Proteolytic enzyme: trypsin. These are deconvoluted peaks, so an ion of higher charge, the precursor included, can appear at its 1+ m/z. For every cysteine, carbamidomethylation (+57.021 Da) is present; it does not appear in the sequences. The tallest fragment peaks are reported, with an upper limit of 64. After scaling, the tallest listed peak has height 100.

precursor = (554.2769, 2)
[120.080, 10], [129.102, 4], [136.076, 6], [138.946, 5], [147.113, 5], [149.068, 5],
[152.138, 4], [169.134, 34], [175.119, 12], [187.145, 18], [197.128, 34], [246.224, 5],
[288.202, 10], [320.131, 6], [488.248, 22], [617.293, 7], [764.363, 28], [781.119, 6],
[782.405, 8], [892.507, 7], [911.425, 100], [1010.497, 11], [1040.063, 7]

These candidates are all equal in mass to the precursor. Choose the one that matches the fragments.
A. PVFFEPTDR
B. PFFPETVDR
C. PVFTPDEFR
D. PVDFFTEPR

A (PVFFEPTDR).

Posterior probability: 99%
Fragment matches: 911.425 = y7+, 169.134 = a2+, 197.128 = b2+, 764.363 = y6+, 488.248 = y4+, 175.119 = y1+, 1010.497 = y8+, 120.080 = Imm-F, 617.293 = y5+